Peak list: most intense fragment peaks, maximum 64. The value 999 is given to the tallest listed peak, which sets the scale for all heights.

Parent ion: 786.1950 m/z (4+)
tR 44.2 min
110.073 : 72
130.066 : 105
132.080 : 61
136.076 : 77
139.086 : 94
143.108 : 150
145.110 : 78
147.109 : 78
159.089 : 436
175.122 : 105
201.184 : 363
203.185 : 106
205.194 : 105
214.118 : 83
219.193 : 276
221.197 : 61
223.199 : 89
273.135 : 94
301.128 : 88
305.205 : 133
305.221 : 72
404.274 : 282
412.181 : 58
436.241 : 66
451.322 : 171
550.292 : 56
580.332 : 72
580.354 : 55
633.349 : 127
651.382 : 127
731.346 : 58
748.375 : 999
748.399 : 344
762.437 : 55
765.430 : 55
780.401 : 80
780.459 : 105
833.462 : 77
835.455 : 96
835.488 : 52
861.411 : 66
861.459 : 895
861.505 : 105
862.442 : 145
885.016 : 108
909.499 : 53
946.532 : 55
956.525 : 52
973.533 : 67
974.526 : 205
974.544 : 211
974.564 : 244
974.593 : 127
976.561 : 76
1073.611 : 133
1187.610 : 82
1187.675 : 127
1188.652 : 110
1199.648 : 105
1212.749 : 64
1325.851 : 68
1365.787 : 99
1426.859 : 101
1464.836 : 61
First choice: [+304.2054]-VNDDIIVNWVNETLK[+304.2054]EAEK[+304.2054] (0.99)
Calculated monoisotopic mass: 3140.7486 Da | Precursor mass error: +0.7 ppm | Bond coverage: 14 of 18 | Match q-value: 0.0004 | Protein's organism: Felis catus
Interpreted peaks:
110.073 : 72 unassigned
130.066 : 105 unassigned
132.080 : 61 unassigned
136.076 : 77 unassigned
139.086 : 94 unassigned
143.108 : 150 unassigned
145.110 : 78 unassigned
147.109 : 78 unassigned
159.089 : 436 Imm-W
175.122 : 105 unassigned
201.184 : 363 unassigned
203.185 : 106 unassigned
205.194 : 105 unassigned
214.118 : 83 internal-VN
219.193 : 276 unassigned
221.197 : 61 unassigned
223.199 : 89 unassigned
273.135 : 94 internal-NW-CO
301.128 : 88 internal-NW
305.205 : 133 unassigned
305.221 : 72 unassigned
404.274 : 282 b1
412.181 : 58 unassigned
436.241 : 66 unassigned
451.322 : 171 y1
550.292 : 56 unassigned
580.332 : 72 unassigned
580.354 : 55 y2
633.349 : 127 b3
651.382 : 127 unassigned
731.346 : 58 b4-NH3
748.375 : 999 b4
748.399 : 344 unassigned
762.437 : 55 y4-H2O
765.430 : 55 unassigned
780.401 : 80 unassigned
780.459 : 105 unassigned
833.462 : 77 a5
835.455 : 96 unassigned
835.488 : 52 y9 2+
861.411 : 66 unassigned
861.459 : 895 b5
861.505 : 105 unassigned
862.442 : 145 unassigned
885.016 : 108 y10 2+
909.499 : 53 unassigned
946.532 : 55 unassigned
956.525 : 52 b6-H2O
973.533 : 67 unassigned
974.526 : 205 unassigned
974.544 : 211 b6
974.564 : 244 unassigned
974.593 : 127 unassigned
976.561 : 76 unassigned
1073.611 : 133 b7
1187.610 : 82 unassigned
1187.675 : 127 b8
1188.652 : 110 unassigned
1199.648 : 105 unassigned
1212.749 : 64 y5
1325.851 : 68 y6
1365.787 : 99 unassigned
1426.859 : 101 y7
1464.836 : 61 unassigned

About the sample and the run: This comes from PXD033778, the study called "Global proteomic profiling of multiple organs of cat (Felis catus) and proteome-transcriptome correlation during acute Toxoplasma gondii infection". The analysed material came from Felis catus. The sample: time: 7 days post-infection. Protein digestion was performed with trypsin. Measured on TripleTOF 5600.